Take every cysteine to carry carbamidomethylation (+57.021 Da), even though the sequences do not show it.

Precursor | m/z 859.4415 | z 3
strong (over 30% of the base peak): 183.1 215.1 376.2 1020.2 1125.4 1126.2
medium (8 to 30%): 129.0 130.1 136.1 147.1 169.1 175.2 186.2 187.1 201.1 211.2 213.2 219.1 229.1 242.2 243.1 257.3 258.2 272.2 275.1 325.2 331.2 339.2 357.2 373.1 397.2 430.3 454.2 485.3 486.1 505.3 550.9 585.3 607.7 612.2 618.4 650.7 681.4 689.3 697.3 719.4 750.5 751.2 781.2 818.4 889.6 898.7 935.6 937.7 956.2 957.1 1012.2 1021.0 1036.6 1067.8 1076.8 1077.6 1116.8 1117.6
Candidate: VDIPLQDMIDRMLFAEALETQK (firm)
Mods: none; Elemental formula: C113H186N28O36S2; Error: +0.0 ppm; Share of listed intensity explained: 41%; Bonds covered: 14 of 21; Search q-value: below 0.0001; Protein's organism: Mycolicibacterium smegmatis; Precursor neutral mass: 2575.303 Da; Residues whose order the peaks leave open: V1-D2, M8-F14
Fragment assignments: 147.1 [y1], 187.1 [a2], 215.1 [b2], 257.3 [y2-H2O], 258.2 [y2-NH3], 275.1 [y2], 376.2 [y3], 505.3 [y4], 618.4 [y5], 689.3 [y6], 781.2 [b7], 818.4 [y7], 889.6 [y8], 898.7 [y15++], 935.6 [b16-H2O++], 956.2 [y16++], 1020.2 [y17++], 1036.6 [y9 or b18++], 1076.8 [y18++], 1125.4 [y19++]

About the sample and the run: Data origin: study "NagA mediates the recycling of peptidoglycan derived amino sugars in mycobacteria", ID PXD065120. Source species: Mycolicibacterium smegmatis. The sample: material: whole cells; medium: Middlebrook 7H9; time: mid-exponential phase (OD600 0.8); genotype: wild type. Proteins were cut into peptides with trypsin. Instrument for these spectra: Orbitrap Fusion. Fragment m/z values are accurate only to about 0.5.